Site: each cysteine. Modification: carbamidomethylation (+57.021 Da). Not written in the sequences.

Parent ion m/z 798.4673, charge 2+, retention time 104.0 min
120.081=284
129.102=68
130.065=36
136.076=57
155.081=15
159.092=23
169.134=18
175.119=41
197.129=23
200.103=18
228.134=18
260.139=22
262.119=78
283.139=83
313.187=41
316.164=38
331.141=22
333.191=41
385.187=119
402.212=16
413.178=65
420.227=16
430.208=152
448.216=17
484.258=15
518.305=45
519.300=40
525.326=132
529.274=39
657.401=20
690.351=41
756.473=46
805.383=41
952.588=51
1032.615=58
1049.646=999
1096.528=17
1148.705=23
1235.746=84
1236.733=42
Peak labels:
175.119,y1+
657.401,y6+
756.473,y7+
952.588,y9+
1049.646,y10+
525.326,y10++
1148.705,y11+
1235.746,y12+
262.119,b3+
448.216,b5+
1032.615,y10-NH3+
430.208,b5-H2O+
529.274,b6-H2O+
420.227,a5+
169.134,int VP-CO
197.129,int VP
228.134,int NL
120.081,imm F
Top candidate: GGFVSVPPVVAANLLR
Reliability: very strong, 99%
PTMs: none | Chemical formula: C74H122N20O19 | Theoretical neutral mass: 1594.9195 Da | Intensity explained: 70% | Cleavages seen: 8 of 15 | Source protein: UDP-N-acetylglucosamine--N-acetylmuramyl-(pentapeptide) pyrophosphoryl-undecaprenol N-acetylglucosamine transferase (murG, Q8DVE2) | Position in protein: 103-118 | Taxon: Streptococcus mutans | Precursor neutral mass: 1594.920 Da | Residues whose order the peaks leave open: G1-F3, P8-V9, A11-L15

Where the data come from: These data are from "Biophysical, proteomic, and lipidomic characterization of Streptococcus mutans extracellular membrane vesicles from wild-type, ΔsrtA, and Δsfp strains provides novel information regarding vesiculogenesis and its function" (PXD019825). Material from Streptococcus mutans serotype C was analysed. Recorded for this sample: material: cytoplasmic membrane; medium: Terleckyj defined medium; genotype: srtA deletion. Proteins were subjected to digestion with trypsin. Mass spectrometer used: Q Exactive HF.